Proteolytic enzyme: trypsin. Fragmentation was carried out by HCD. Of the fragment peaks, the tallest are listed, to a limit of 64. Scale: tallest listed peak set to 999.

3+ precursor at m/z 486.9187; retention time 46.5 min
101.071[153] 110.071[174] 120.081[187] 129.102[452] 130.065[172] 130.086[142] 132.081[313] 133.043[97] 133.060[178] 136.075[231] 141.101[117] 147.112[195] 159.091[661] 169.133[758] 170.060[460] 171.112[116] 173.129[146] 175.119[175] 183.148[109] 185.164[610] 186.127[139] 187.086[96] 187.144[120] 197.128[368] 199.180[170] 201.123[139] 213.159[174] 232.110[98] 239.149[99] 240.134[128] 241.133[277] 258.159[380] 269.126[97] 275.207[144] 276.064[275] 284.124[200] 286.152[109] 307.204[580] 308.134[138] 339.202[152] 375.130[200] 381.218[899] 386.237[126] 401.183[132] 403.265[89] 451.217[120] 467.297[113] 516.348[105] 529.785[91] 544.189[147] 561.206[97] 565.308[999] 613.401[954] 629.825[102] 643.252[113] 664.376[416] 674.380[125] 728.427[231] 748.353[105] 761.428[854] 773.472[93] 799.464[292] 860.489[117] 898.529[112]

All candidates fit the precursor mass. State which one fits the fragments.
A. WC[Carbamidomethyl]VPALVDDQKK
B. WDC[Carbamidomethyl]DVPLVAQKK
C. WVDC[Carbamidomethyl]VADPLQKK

Option: C; peptide: WVDC[Carbamidomethyl]VADPLQKK.

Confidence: 99%
Fragment matches:
mz,ion
613.401,y5
159.091,imm W
307.204,y5++
129.102,y1-H2O
258.159,a2
799.464,y7
728.427,y6
284.124,internal ADP
375.130,internal VDC[Carbamidomethyl]
147.112,y1
101.071,imm Q
339.202,internal PLQ
275.207,y2
130.086,y1-NH3
401.183,b3
386.237,y3-NH3
467.297,internal PLQK
898.529,y8
286.152,b2
516.348,y4
133.043,imm C(cam)
561.206,b4
529.785,y9++
403.265,y3